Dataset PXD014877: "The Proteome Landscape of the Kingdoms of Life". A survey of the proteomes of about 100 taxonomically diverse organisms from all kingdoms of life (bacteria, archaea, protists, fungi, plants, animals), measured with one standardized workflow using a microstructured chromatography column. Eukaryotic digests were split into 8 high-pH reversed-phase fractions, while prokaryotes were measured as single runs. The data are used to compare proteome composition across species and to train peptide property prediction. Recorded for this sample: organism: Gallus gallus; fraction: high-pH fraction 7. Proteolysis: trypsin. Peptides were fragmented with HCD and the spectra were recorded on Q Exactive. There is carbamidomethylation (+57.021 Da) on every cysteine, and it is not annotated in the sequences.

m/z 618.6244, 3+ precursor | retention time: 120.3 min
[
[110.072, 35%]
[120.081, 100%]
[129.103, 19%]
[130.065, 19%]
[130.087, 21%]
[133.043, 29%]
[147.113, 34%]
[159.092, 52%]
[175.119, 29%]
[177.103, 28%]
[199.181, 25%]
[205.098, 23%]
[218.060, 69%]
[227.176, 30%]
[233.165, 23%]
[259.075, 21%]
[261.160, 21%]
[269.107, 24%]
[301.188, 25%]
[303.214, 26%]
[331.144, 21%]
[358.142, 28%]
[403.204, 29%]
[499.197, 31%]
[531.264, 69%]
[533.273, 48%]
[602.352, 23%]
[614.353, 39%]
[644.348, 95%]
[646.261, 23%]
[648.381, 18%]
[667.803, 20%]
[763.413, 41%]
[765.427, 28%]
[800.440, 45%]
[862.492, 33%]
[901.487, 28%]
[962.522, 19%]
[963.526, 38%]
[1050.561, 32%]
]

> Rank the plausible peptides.
#1 GCIFLDSCTGVIQNNR - secure

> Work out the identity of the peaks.
imm. F 120.081; y5 644.348; y4 531.264; b2 218.060; y7 800.440; y3 403.204; imm. C(cam) 133.043; y1 175.119; y8 901.487; b3 331.144

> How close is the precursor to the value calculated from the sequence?
Error -2.5 ppm vs. calculated m/z 618.6259.

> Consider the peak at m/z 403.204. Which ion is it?
Identity of m/z 403.204: y3 - the last 3 residues (NNR), charge 1+.

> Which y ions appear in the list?
y1, y3, y4, y5, y7 and y8.

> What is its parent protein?
PH domain-containing protein (A0A8V1A8K7, Gallus gallus), residues 233 to 248 (shared; other genes: 1).